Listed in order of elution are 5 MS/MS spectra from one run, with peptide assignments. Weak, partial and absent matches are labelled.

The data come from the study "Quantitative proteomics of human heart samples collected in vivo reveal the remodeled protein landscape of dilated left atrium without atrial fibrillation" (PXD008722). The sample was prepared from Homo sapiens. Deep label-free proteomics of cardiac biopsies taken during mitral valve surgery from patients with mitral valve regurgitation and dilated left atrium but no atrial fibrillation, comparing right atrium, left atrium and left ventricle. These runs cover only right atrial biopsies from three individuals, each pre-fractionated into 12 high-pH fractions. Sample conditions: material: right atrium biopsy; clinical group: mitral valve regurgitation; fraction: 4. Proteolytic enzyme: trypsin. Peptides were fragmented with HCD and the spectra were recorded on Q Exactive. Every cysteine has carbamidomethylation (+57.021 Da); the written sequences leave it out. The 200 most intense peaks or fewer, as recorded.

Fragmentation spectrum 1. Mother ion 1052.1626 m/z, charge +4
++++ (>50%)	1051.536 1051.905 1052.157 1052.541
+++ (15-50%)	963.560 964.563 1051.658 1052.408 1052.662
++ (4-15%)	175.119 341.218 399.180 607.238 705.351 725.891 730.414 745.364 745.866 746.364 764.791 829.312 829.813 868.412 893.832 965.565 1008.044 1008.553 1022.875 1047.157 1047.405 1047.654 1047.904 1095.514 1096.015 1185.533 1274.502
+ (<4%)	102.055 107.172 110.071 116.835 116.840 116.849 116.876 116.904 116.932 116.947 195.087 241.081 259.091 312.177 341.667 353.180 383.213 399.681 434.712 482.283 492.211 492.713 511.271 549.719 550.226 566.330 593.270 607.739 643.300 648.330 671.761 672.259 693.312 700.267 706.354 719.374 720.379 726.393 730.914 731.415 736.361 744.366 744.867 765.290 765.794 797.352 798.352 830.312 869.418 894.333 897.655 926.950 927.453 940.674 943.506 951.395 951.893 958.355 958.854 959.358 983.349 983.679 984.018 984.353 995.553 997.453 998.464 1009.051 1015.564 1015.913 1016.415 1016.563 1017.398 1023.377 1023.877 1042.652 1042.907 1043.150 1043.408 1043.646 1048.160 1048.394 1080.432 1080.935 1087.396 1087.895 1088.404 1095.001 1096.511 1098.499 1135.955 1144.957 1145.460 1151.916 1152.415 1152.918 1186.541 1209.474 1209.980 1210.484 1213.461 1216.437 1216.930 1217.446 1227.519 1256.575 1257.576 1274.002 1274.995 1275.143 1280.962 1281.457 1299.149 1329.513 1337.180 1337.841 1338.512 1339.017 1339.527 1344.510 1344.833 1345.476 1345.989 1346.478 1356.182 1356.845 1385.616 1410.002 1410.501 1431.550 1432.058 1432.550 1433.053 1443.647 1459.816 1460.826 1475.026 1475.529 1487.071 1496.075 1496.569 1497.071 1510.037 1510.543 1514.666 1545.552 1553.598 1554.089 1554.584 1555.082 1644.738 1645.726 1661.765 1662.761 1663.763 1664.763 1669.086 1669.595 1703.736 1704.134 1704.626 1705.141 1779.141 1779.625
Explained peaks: 102.055: E immonium; 110.071: H immonium; 175.119: y1; 195.087: b2; 241.081: int. EE-H2O; 259.091: int. EE; 312.177: y2; 341.667: b6(2+); 353.180: y6(2+); 383.213: y3; 399.180: b7(2+); 399.681: b7(2+) iso1; 434.712: y7(2+); 492.211: b9(2+); 492.713: b9(2+) iso1; 511.271: y4; 549.719: b10(2+); 550.226: b10(2+) iso1; 593.270: y10(2+); 607.238: b11(2+); 607.739: b11(2+) iso1; 648.330: y5; 671.761: b12(2+); 672.259: b12(2+) iso1; 693.312: y12(2+); 700.267: b13(2+); 705.351: y6; 706.354: y6 iso1; 764.791: b14(2+); 765.290: b14(2+) iso1; 765.794: b14(2+) iso2; 797.352: b7; 798.352: b7 iso1; 829.312: b15(2+); 829.813: b15(2+) iso1; 830.312: b15(2+) iso2; 868.412: y7; 869.418: y7 iso1; 893.832: b16(2+); 894.333: b16(2+) iso1; 951.395: y16(2+); 951.893: y16(2+) iso1; 958.355: b17(2+); 958.854: b17(2+) iso1; 959.358: b17(2+) iso2; 983.349: b25(3+); 983.679: b25(3+) iso1; 984.018: b25(3+) iso2; 984.353: b25(3+) iso3; 997.453: y8; 998.464: y8 iso1; 1015.913: y17(2+); 1016.415: y17(2+) iso1; 1017.398: y35(4+); 1022.875: b18(2+); 1023.377: b18(2+) iso1; 1023.877: b18(2+) iso2; 1047.157: precursor-H2O(4+); 1047.405: precursor-NH3(4+); 1047.654: precursor-NH3(4+) iso1; 1047.904: precursor-NH3(4+) iso2; 1048.160: precursor-NH3(4+) iso3; 1051.658: precursor(4+); 1051.905: precursor(4+) iso1; 1052.157: precursor(4+) iso2; 1052.408: precursor(4+) iso3; 1080.432: y18(2+); 1080.935: y18(2+) iso1; 1087.396: b19(2+); 1087.895: b19(2+) iso1; 1088.404: b19(2+) iso2; 1098.499: y9; 1135.955: y19-H2O(2+); 1144.957: y19(2+); 1145.460: y19(2+) iso1; 1151.916: b20(2+); 1152.415: b20(2+) iso1; 1152.918: b20(2+) iso2; 1185.533: y10; 1186.541: y10 iso1; 1209.474: y20(2+); 1209.980: y20(2+) iso1; 1210.484: y20(2+) iso2; 1213.461: b11; 1216.437: b21(2+); 1216.930: b21(2+) iso1; 1256.575: y11; 1257.576: y11 iso1; 1274.002: y21(2+); 1274.502: y21(2+) iso1; 1274.995: y21(2+) iso2; 1280.962: b22(2+); 1281.457: b22(2+) iso1; 1329.513: y22-H2O(2+); 1337.180: y34(3+); 1338.512: y22(2+); 1339.017: y22(2+) iso1; 1339.527: y22(2+) iso2; 1345.476: b23(2+); 1345.989: b23(2+) iso1; 1356.182: y35(3+); 1385.616: y12; 1410.002: b24(2+); 1410.501: b24(2+) iso1; 1431.550: y24(2+); 1432.058: y24(2+) iso1; 1432.550: y24(2+) iso2; 1433.053: y24(2+) iso3; 1487.071: y25-H2O(2+); 1496.075: y25(2+); 1496.569: y25(2+) iso1; 1497.071: y25(2+) iso2; 1510.037: b26(2+); 1510.543: b26(2+) iso1; 1514.666: y13; 1553.598: y26(2+); 1554.089: y26(2+) iso1; 1554.584: y26(2+) iso2; 1555.082: y26(2+) iso3; 1704.134: y29(2+); 1704.626: y29(2+) iso1; 1705.141: y29(2+) iso2
Leading candidate: HGHRGHDGEDDEGEEEEEEEEEEEEASTEYGHQAHR picked at isotope +2
Assignment confidence: 99%
Other possibilities: none
Explained intensity: 52%
Bonds covered: 31 of 35
From protein: Sarcoplasmic reticulum histidine-rich calcium-binding protein (HRC, P23327)
Neutral mass: 4204.621 Da (M+2 peak)

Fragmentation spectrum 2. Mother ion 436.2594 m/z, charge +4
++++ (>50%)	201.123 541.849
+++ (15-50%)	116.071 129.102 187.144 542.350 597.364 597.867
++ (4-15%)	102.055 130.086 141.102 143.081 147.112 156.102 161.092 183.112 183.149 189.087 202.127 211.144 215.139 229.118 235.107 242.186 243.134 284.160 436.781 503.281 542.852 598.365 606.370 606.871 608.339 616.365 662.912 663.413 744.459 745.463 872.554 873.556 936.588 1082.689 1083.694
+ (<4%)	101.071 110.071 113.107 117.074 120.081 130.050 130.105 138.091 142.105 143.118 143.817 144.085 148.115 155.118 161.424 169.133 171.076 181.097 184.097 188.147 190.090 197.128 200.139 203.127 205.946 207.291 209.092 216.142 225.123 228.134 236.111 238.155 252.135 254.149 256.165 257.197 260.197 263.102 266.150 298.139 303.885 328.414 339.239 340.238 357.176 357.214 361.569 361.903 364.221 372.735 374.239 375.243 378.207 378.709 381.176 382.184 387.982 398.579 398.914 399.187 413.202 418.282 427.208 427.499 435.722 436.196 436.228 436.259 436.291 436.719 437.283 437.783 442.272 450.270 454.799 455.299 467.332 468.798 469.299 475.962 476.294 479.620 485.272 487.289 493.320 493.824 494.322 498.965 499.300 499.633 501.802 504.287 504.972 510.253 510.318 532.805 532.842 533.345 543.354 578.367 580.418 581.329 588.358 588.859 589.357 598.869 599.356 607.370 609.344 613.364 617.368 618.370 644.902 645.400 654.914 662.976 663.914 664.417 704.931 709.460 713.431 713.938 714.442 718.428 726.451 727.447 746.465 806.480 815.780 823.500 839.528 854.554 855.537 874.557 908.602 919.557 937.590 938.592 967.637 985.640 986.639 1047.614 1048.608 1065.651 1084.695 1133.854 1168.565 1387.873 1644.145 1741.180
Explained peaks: 102.055: E immonium; 129.102: y1-H2O; 130.086: y1-NH3; 130.105: y1-H2O iso1; 147.112: y1; 148.115: y1 iso1; 161.092: int. ST-CO; 171.076: int. ST-H2O; 183.149: int. PL-CO; 187.144: int. TI-CO; 188.147: int. TI-CO iso1; 189.087: int. ST; 190.090: int. ST iso1; 197.128: int. TI-H2O; 200.139: int. NL-CO; 201.123: a2; 202.127: a2 iso1; 203.127: a2 iso2; 211.144: int. PL; 215.139: int. TI; 216.142: int. TI iso1; 225.123: int. IE-H2O; 228.134: int. NL; 229.118: b2; 242.186: y2-H2O; 243.134: int. IE; 257.197: int. KK; 260.197: y2; 298.139: b3-H2O; 339.239: int. PLK; 357.176: int. LEN; 357.214: y3-NH3; 361.569: y9(3+); 361.903: y9(3+) iso1; 364.221: y6-NH3(2+); 372.735: y6(2+); 374.239: y3; 375.243: y3 iso1; 399.187: b4-H2O; 442.272: y11(3+); 467.332: int. PLKK; 475.962: y12(3+); 476.294: y12(3+) iso1; 485.272: y4-H2O; 493.320: y8(2+); 493.824: y8(2+) iso1; 494.322: y8(2+) iso2; 503.281: y4; 504.287: y4 iso1; 504.972: y13(3+); 532.842: y9-H2O(2+); 533.345: y9-H2O(2+) iso1; 541.849: y9(2+); 542.350: y9(2+) iso1; 542.852: y9(2+) iso2; 543.354: y9(2+) iso3; 580.418: int. PLKKL; 597.364: y10-H2O(2+); 597.867: y10-H2O(2+) iso1; 598.365: y10-H2O(2+) iso2; 598.869: y10-H2O(2+) iso3; 606.370: y10(2+); 606.871: y10(2+) iso1; 607.370: y10(2+) iso2; 616.365: y5; 617.368: y5 iso1; 618.370: y5 iso2; 662.912: y11(2+); 663.413: y11(2+) iso1; 663.914: y11(2+) iso2; 664.417: y11(2+) iso3; 709.460: int. PLKKLE; 713.431: y12(2+); 713.938: y12(2+) iso1; 714.442: y12(2+) iso2; 726.451: y6-H2O; 727.447: y6-H2O iso1; 744.459: y6; 745.463: y6 iso1; 746.465: y6 iso2; 872.554: y7; 873.556: y7 iso1; 874.557: y7 iso2; 985.640: y8; 986.639: y8 iso1; 1082.689: y9; 1083.694: y9 iso1; 1084.695: y9 iso2
Leading candidate: DLSTIEPLKKLENLK picked at isotope +1
Assignment confidence: 99%
Other possibilities: none
Explained intensity: 77%
Bonds covered: 13 of 14
From protein: Acidic leucine-rich nuclear phosphoprotein 32 family member A (ANP32A, P39687)
Neutral mass: 1741.008 Da (M+1 peak)

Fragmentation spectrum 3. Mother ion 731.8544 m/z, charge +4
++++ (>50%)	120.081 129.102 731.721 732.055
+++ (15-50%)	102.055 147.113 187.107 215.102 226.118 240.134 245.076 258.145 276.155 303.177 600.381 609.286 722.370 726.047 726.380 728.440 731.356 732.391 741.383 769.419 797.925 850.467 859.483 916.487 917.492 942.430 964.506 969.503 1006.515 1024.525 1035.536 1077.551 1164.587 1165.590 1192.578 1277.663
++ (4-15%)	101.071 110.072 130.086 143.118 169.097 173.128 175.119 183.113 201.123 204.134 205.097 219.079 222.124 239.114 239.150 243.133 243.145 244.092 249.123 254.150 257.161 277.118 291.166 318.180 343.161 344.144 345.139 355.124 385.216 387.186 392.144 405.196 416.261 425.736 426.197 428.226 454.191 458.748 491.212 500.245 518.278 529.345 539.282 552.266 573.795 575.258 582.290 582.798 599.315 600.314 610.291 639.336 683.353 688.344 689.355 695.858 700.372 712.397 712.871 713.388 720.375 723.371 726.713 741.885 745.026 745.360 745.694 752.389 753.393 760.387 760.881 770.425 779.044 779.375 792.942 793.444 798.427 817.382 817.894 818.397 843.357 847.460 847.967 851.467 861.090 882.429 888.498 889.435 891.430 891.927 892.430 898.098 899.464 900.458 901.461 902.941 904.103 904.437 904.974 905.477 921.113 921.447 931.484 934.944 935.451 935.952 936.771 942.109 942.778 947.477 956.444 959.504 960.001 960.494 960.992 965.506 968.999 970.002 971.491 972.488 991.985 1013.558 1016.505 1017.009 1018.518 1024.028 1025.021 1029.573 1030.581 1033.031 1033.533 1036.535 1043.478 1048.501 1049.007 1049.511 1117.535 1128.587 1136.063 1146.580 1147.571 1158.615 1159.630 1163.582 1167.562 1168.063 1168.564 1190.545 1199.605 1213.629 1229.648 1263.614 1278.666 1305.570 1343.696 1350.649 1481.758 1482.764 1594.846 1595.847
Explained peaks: 102.055: E immonium; 110.072: H immonium; 120.081: F immonium; 129.102: y1-H2O; 130.086: y1-NH3; 147.113: y1; 187.107: a2; 204.134: y2; 215.102: b2; 291.166: y3; 344.144: b3; 428.226: y4; 491.212: b4; 575.258: y5; 582.290: y10(2+); 688.344: y6; 695.858: y12(2+); 745.026: y19(3+); 745.360: y19(3+) iso1; 745.694: y19(3+) iso2; 753.393: y7-CH4SO; 760.387: y13(2+); 817.382: y7; 817.894: y14(2+); 818.397: y14(2+) iso1; 882.429: y15-H2O(2+); 891.430: y15(2+); 891.927: y15(2+) iso1; 892.430: y15(2+) iso2; 900.458: y8-CH4SO; 901.461: y8-CH4SO iso1; 902.941: y16-CH4SO(2+); 934.944: y16(2+); 935.451: y16(2+) iso1; 935.952: y16(2+) iso2; 942.109: y24(3+); 942.430: b8; 971.491: y9-CH4SO; 972.488: y9-CH4SO iso1; 1016.505: y18-CH4SO(2+); 1017.009: y18-CH4SO(2+) iso1; 1048.501: y18(2+); 1049.007: y18(2+) iso1; 1049.511: y18(2+) iso2; 1163.582: y10; 1164.587: y10 iso1; 1165.590: y10 iso2; 1167.562: y20(2+); 1168.063: y20(2+) iso1; 1168.564: y20(2+) iso2; 1213.629: y11-CH4SO
Leading candidate: VDEFVTHNLSFDEINKAFELM[Oxidation]HSGK picked at isotope +1
Assignment confidence: 99%
Other possibilities: none
Explained intensity: 26%
Bonds covered: 21 of 24
From protein: Alcohol dehydrogenase class-3 (ADH5, P11766)
Neutral mass: 2923.388 Da (M+1 peak)

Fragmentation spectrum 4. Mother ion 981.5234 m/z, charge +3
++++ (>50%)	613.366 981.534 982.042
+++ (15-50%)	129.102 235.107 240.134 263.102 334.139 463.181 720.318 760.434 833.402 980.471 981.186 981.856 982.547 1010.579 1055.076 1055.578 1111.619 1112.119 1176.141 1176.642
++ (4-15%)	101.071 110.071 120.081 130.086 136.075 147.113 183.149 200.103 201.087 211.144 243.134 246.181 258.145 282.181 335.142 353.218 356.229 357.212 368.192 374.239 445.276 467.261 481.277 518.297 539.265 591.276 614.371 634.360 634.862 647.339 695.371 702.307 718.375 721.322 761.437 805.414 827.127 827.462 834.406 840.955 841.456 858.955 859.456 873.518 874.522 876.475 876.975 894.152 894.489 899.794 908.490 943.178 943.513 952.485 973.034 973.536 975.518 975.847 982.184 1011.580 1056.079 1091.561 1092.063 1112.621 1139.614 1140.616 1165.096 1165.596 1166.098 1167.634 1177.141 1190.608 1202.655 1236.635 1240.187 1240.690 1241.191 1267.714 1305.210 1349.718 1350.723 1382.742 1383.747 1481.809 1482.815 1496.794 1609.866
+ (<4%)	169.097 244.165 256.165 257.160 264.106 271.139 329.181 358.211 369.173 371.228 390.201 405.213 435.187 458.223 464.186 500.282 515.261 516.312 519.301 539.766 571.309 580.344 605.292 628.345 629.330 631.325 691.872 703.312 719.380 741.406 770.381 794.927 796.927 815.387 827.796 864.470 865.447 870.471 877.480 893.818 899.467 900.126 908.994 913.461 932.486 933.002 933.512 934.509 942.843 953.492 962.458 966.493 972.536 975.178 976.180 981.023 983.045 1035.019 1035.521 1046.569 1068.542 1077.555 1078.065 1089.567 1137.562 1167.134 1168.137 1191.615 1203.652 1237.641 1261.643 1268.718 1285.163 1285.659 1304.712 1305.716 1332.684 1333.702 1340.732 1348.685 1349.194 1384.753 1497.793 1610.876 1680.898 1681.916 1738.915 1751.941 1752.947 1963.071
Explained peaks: 101.071: Q immonium; 110.071: H immonium; 120.081: F immonium; 129.102: y1-H2O; 130.086: y1-NH3; 147.113: y1; 169.097: int. PA; 183.149: int. PI-CO; 200.103: int. AQ; 201.087: int. AE; 211.144: int. PI; 235.107: a2; 240.134: int. PAA; 243.134: int. EL; 246.181: y2; 256.165: int. IAA; 258.145: int. EK; 263.102: b2; 264.106: b2 iso1; 271.139: int. AAQ; 282.181: int. PIA; 329.181: int. AEK; 334.139: b3; 335.142: b3 iso1; 353.218: int. PIAA; 356.229: y3-H2O; 357.212: y3-NH3; 358.211: int. LFP; 368.192: int. PAAQ; 371.228: int. KEL; 374.239: y3; 390.201: int. ELF; 435.187: a4; 445.276: y4; 458.223: int. AEKE; 463.181: b4; 464.186: b4 iso1; 467.261: int. PAAQV; 481.277: int. PIAAQ; 516.312: y5; 518.297: int. KELF; 519.301: int. KELF iso1; 539.265: b9(2+); 539.766: b9(2+) iso1; 580.344: int. PIAAQV; 591.276: b5; 613.366: y6; 614.371: y6 iso1; 631.325: b11(2+); 634.360: y11(2+); 634.862: y11(2+) iso1; 691.872: y12(2+); 702.307: b6-H2O; 703.312: b6-H2O iso1; 720.318: b6; 721.322: b6 iso1; 741.406: y13(2+); 760.434: y7; 761.437: y7 iso1; 796.927: y14-NH3(2+); 815.387: b7-H2O; 833.402: b7; 834.406: b7 iso1; 840.955: y15(2+); 841.456: y15(2+) iso1; 873.518: y8; 874.522: y8 iso1; 876.475: y16(2+); 876.975: y16(2+) iso1; 877.480: y16(2+) iso2; 893.818: y24(3+); 894.152: y24(3+) iso1; 894.489: y24(3+) iso2; 942.843: y25(3+); 943.178: y25(3+) iso1; 943.513: y25(3+) iso2; 962.458: b8-H2O; 966.493: b17(2+); 972.536: y18-H2O(2+); 973.034: y18-NH3(2+); 973.536: y18-NH3(2+) iso1; 975.178: precursor-H2O(3+); 975.518: precursor-NH3(3+); 975.847: precursor-NH3(3+) iso1; 976.180: precursor-NH3(3+) iso2; 981.186: precursor(3+); 1010.579: y9; 1011.580: y9 iso1; 1035.019: b18(2+); 1035.521: b18(2+) iso1; 1046.569: y19-NH3(2+); 1055.076: y19(2+); 1055.578: y19(2+) iso1; 1056.079: y19(2+) iso2; 1091.561: b19(2+); 1092.063: b19(2+) iso1; 1111.619: y20(2+); 1112.119: y20(2+) iso1; 1112.621: y20(2+) iso2; 1139.614: y10; 1140.616: y10 iso1; 1165.096: b20(2+); 1165.596: b20(2+) iso1; 1166.098: b20(2+) iso2; 1167.134: y21-H2O(2+); 1167.634: y21-NH3(2+); 1168.137: y21-NH3(2+) iso1; 1176.141: y21(2+); 1176.642: y21(2+) iso1; 1177.141: y21(2+) iso2; 1190.608: b10; 1191.615: b10 iso1; 1240.187: y22(2+); 1240.690: y22(2+) iso1; 1241.191: y22(2+) iso2; 1261.643: b11; 1267.714: y11; 1268.718: y11 iso1; 1304.712: y23(2+); 1305.210: y23(2+) iso1; 1305.716: y23(2+) iso2; 1332.684: b12; 1348.685: b24(2+); 1349.194: b24(2+) iso1; 1382.742: y12; 1383.747: y12 iso1; 1384.753: y12 iso2; 1481.809: y13; 1482.815: y13 iso1; 1609.866: y14; 1610.876: y14 iso1; 1680.898: y15; 1681.916: y15 iso1; 1751.941: y16; 1752.947: y16 iso1
Leading candidate: DFAEKELFPIAAQVDKEHLFPAAQVK picked at isotope +1
Assignment confidence: 99%
Other possibilities: none
Explained intensity: 70%
Bonds covered: 24 of 25
From protein: Short-chain specific acyl-CoA dehydrogenase, mitochondrial (ACADS, P16219)
Neutral mass: 2941.548 Da (M+1 peak)

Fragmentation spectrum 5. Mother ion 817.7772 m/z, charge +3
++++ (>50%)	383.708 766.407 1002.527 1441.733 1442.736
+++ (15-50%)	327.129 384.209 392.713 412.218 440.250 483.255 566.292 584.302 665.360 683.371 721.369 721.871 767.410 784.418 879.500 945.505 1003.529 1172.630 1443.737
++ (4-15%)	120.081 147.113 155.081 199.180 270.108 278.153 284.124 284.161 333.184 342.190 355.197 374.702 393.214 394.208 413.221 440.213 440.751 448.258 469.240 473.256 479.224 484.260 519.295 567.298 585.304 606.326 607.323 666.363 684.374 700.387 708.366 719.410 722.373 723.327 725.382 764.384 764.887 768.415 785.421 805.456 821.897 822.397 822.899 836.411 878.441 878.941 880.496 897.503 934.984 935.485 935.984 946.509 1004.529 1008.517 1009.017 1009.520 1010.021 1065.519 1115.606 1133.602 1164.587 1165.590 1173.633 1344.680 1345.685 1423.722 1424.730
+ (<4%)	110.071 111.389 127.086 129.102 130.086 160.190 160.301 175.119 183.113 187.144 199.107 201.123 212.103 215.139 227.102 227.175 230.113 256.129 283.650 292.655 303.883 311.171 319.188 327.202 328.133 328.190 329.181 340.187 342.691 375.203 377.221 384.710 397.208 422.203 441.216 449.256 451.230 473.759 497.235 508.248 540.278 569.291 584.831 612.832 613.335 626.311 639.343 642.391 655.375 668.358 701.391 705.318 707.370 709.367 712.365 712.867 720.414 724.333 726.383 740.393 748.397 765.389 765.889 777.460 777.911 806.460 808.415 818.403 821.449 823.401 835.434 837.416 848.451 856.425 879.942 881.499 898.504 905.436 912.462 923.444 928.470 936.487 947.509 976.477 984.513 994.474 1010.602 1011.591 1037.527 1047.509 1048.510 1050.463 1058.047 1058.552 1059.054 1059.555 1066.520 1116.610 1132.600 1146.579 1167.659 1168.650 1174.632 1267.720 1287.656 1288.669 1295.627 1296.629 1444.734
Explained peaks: no ion series assigned
Leading candidate: unknown
Neutral mass: 2450.310 Da